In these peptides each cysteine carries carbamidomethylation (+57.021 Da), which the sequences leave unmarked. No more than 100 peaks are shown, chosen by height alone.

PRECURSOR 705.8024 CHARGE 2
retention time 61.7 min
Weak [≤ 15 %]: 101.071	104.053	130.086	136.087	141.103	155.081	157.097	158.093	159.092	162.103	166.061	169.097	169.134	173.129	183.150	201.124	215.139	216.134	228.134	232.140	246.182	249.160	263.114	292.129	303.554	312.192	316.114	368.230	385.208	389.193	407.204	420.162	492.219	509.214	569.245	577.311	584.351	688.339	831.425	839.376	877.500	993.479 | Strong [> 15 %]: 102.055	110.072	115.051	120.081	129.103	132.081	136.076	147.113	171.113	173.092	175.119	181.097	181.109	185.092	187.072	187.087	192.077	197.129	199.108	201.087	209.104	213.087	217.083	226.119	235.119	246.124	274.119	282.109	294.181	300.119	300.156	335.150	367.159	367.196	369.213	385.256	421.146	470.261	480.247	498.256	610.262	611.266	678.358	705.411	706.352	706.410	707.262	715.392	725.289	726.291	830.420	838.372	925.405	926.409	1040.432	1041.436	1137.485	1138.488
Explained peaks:
175.119  y1
509.214  y4
610.262  y5
725.289  y6
838.372  y7
925.405  y8
1040.432  y9
1137.485  y10
569.245  y10(2+)
274.119  b2
158.093  y1-NH3
246.124  a2
282.109  internal PDS-H2O
300.119  internal PDS
159.092  imm W
611.266  y5 iso1
726.291  y6 iso1
839.376  y7 iso1
926.409  y8 iso1
1041.436  y9 iso1
1138.488  y10 iso1
Putative peptide: SWPDSIDTSCSR - almost certain, 99%
Modified residues: only the fixed ones; Elemental formula: C57H87N17O23S; Monoisotopic mass: 1409.5881 Da; Matched intensity: 29%; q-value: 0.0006; Protein match: Uncharacterized epimerase/dehydratase SAV0553 (SAV0553, Q99W56); Residues: 278-289; Organism: Staphylococcus aureus; Precursor neutral mass: 1409.590 Da; Cleavage: one end was not made by the enzyme; Order taken from the database: S1-W2, S9-S11

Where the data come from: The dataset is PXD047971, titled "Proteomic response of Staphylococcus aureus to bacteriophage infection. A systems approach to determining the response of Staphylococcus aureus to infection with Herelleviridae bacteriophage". Taxon: Staphylococcus aureus. Cells were lysed with lysostaphin and deoxycholate, reduced with TCEP, alkylated with chloroacetamide, precipitated with chloroform-methanol, digested with trypsin and desalted on C18. Analysis was by nanoLC reversed-phase C18 on a Q Exactive HF-X with nano-ESI. Sample details: strain: SA191REV (sequence type 239); material: cells; medium: LB. Proteins were proteolysed with trypsin.